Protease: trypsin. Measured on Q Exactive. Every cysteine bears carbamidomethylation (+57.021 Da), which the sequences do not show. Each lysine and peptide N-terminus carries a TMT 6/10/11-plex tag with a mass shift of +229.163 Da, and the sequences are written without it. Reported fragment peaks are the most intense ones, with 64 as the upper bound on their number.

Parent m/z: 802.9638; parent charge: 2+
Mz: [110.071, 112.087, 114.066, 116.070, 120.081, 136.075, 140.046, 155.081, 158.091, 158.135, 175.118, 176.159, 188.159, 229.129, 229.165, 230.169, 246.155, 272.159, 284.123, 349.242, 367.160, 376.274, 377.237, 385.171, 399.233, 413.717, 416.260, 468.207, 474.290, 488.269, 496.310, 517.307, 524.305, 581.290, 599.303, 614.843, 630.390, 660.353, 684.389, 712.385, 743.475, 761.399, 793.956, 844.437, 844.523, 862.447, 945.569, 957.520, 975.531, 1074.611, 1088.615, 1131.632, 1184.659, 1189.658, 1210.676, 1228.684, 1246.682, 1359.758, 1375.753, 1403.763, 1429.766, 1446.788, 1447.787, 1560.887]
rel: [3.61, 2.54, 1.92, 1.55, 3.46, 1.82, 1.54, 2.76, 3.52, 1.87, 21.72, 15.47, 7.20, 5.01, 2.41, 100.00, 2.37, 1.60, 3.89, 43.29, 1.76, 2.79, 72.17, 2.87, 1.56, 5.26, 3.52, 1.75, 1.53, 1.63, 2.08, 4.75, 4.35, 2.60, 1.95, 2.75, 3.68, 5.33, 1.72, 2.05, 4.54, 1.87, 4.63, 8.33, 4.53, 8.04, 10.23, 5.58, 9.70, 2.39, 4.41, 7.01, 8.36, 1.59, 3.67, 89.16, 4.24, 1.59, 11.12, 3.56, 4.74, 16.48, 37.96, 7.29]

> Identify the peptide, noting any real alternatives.
- FPGETTLLTGIAR - very strong

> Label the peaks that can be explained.
112.087 = immonium R-NH3, 120.081 = immonium F, 155.081 = internal PG, 158.091 = y1-NH3, 175.118 = y1, 229.129 = y2-NH3, 230.169 = tag ion, 246.155 = y2, 272.159 = internal LTG, 284.123 = internal PGE, 349.242 = a1, 377.237 = b1, 385.171 = internal PGET, 399.233 = y4-NH3, 416.260 = y4, 474.290 = b2, 517.307 = y5, 599.303 = internal PGETTL, 614.843 = y12++, 630.390 = y6, 660.353 = b4, 743.475 = y7, 761.399 = b5, 793.956 = parent-H2O++, 844.437 = b6-H2O, 844.523 = y8, 862.447 = b6, 945.569 = y9, 957.520 = b7-H2O, 975.531 = b7, 1074.611 = y10, 1088.615 = b8, 1131.632 = y11, 1189.658 = b9, 1210.676 = y12-H2O, 1228.684 = y12, 1246.682 = b10, 1359.758 = b11

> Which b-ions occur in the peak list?
b1, b2, b4, b5, b6, b7, b8, b9, b10 and b11.

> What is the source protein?
Tetratricopeptide repeat protein 8 (NEMVEDRAFT_v1g159317, A7RIW9), residues 273 to 285 (not unique: other genes encoding it, 1).

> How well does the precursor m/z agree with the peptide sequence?
Compared with the calculated m/z (802.9641), the error amounts to -0.4 ppm.